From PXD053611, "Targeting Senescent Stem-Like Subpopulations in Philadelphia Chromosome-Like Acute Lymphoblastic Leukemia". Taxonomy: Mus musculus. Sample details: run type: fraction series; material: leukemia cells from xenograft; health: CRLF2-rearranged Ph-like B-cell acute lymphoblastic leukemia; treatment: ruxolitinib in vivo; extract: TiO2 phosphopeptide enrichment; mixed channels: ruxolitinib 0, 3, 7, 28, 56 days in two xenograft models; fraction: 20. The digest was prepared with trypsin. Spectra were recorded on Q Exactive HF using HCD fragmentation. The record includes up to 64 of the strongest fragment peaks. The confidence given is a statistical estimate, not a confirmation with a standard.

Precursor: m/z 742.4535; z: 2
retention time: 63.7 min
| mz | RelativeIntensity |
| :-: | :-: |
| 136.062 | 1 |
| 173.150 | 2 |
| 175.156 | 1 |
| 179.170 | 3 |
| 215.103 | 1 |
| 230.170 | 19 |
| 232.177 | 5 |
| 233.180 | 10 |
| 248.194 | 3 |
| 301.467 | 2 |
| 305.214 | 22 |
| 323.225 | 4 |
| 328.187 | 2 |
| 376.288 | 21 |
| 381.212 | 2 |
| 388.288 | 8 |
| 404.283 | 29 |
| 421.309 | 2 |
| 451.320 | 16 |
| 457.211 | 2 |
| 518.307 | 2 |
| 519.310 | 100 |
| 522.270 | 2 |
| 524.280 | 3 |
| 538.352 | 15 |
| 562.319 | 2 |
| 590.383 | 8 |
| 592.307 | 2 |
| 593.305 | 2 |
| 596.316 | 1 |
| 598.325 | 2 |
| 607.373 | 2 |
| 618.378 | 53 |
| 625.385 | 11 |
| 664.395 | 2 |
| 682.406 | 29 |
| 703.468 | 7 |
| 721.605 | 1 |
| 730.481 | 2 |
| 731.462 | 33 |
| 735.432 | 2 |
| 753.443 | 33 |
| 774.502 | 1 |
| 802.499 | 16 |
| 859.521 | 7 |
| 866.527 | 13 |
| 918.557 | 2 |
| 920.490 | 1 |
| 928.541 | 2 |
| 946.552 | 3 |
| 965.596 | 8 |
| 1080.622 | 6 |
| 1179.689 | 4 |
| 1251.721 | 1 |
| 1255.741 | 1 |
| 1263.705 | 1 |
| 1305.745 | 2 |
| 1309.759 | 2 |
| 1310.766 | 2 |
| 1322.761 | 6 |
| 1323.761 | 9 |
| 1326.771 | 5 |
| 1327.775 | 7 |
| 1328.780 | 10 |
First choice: [+304.2071]-VDVIAGSSK[+304.2071]
Reliability: 0.99
PTMs: a TMTpro tag on the N-terminus and a TMTpro tag on K9 | Elemental formula: C53[13C]14H116N12[15N]4O20 | Theoretical neutral mass: 1482.8903 Da | Matched intensity: 77% | Bond coverage: 8 of 8 | Protein: Bromodomain-containing protein 4 (Brd4, Q9ESU6) | Protein positions: 687-695 | Organism: Mus musculus
Ions assigned:
- 519.310: b2
- 618.378: b3
- 753.443: y5
- 731.462: b4
- 682.406: y4
- 404.283: b1
- 305.214: tag ion
- 376.288: a1
- 802.499: b5
- 451.320: y1
- 538.352: y2
- 866.527: y6
- 625.385: y3
- 965.596: y7
- 590.383: a3
- 859.521: b6
- 703.468: a4
- 1080.622: y8
- 946.552: b7
- 928.541: b7-H2O
- 735.432: y5-H2O
- 328.187: internal DVI
- 664.395: y4-H2O
- 918.557: a7
- 607.373: y3-H2O
- 215.103: internal DV
- 774.502: a5